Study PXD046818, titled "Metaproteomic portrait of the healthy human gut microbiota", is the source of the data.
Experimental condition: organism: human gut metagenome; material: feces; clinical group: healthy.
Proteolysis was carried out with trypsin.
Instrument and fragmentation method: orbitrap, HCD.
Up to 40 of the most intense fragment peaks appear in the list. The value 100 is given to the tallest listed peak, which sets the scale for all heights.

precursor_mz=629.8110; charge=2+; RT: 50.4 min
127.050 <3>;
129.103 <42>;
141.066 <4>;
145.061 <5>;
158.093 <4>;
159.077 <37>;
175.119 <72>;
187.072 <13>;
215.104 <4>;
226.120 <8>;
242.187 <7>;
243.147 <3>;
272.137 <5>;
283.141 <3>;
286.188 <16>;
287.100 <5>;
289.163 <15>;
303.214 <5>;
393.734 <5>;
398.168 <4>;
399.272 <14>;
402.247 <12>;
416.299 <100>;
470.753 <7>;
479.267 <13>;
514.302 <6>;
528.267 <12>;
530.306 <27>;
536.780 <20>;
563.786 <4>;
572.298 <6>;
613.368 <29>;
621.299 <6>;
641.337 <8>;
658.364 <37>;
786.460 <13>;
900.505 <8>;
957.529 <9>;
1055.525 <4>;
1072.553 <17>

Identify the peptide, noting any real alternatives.
DAN[Deamidated]GNKQQINR - very high

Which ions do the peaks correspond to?
mz,ion
158.093,y1-NH3
159.077,a2
175.119,y1
187.072,b2
243.147,int. NK
272.137,y2-NH3
287.100,int. N[Deamidated]GN
289.163,y2
393.734,y6²⁺
402.247,y3
470.753,y8-NH3²⁺
479.267,y8²⁺
528.267,y9-NH3²⁺
530.306,y4
536.780,y9²⁺
563.786,y10-NH3²⁺
572.298,y10²⁺
621.299,precursor-NH3²⁺
641.337,y5-NH3
658.364,y5
786.460,y6
900.505,y7
957.529,y8
1055.525,y9-NH3
1072.553,y9

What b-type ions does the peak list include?
b2.

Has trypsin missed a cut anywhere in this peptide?
1: after K6.

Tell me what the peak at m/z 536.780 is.
m/z 536.780 is y9²⁺: the last 9 residues (NGNKQQINR), charge 2+.

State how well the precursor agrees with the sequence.
From the calculated m/z, 629.8104, an error of +1.0 ppm follows.